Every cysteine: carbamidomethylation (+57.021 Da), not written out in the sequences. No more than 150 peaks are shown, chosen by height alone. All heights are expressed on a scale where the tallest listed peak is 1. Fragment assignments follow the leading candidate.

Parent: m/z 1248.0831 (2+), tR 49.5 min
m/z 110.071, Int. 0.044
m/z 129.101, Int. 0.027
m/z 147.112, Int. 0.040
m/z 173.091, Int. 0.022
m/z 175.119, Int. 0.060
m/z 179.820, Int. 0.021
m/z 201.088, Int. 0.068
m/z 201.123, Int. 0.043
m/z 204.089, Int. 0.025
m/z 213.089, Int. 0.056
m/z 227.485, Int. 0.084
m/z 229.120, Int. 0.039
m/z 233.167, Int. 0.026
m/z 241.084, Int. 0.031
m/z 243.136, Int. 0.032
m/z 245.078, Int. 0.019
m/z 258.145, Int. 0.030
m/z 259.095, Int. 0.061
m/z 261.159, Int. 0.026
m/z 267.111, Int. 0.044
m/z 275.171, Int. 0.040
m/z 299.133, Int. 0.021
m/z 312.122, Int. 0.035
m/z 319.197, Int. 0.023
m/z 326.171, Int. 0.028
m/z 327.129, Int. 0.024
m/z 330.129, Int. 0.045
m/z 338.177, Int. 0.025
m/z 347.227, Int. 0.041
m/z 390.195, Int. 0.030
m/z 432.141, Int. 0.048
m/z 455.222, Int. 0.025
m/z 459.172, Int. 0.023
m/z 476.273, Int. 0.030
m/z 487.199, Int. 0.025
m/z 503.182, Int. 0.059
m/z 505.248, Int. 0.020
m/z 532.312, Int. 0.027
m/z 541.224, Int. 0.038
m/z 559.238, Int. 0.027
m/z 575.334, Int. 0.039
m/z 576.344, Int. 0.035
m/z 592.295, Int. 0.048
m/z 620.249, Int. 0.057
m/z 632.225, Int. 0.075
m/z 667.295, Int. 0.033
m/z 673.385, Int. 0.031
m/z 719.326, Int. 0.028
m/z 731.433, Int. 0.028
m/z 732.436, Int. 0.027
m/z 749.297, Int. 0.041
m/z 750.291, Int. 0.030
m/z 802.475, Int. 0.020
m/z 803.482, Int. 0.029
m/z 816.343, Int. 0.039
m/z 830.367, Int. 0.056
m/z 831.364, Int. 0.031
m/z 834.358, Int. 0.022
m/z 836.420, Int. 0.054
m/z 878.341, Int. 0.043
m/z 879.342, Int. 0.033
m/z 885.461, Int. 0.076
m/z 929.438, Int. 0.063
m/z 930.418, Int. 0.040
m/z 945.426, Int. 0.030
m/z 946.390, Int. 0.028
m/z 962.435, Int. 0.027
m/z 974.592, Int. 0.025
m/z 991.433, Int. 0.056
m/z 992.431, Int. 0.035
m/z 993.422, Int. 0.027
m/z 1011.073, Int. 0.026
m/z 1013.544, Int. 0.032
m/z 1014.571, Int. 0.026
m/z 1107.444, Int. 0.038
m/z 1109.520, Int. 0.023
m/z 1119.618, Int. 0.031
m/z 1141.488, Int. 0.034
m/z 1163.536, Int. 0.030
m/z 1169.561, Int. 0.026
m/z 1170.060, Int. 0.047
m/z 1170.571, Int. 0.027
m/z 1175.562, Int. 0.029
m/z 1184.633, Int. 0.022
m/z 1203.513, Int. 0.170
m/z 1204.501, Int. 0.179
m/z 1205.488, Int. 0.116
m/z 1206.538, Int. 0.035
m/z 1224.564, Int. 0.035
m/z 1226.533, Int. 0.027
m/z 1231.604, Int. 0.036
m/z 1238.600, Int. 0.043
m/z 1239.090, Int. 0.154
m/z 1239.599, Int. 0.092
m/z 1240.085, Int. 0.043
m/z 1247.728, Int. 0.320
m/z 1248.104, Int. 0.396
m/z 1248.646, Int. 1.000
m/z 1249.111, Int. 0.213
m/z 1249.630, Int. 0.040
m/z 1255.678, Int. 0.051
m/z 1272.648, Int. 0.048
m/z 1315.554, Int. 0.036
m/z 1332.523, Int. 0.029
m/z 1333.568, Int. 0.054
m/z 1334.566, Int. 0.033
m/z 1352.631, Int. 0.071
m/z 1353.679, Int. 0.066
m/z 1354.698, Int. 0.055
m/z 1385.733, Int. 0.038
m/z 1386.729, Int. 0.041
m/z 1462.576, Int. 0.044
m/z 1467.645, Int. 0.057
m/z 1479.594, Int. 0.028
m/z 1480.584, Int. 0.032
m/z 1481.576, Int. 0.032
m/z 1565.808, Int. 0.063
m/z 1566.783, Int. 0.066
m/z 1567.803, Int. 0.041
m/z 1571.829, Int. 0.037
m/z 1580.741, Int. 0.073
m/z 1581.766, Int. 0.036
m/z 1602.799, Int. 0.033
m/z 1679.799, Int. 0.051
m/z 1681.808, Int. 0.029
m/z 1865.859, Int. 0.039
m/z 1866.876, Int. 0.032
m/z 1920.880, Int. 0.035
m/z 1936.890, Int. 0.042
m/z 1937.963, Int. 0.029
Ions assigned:
110.07,immonium H
175.12,y1
338.18,y2
432.14,b3
503.18,b4
632.23,b5
673.39,y5
885.46,y7
1013.54,y8
1205.49,b10-H2O
1239.09,parent-H2O++
1239.60,parent-H2O++ M+1
1272.65,y10
1385.73,y11
1386.73,y11 M+1
1571.83,y13
Best match: [Acetyl]-MEEAEYESVLCVKPDVHVYR
Conf.: 99%
Mods: acetylation on the N-terminus | Chemical formula: C109H167N27O36S2 | Monoisotopic mass: 2494.1508 Da | Explained intensity: 13% | Bonds covered: 11 of 19 | Source protein: Adaptin ear-binding coat-associated protein 2 (NECAP2, Q5E9Q4) | Protein positions: 1-20 | Neutral mass: 2494.152 Da

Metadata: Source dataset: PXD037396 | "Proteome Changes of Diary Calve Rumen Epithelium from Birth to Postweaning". The sample analysed here came from Bos taurus. Peptides were produced with trypsin as the protease. MS instrument: Q Exactive HF | fragmentation: HCD.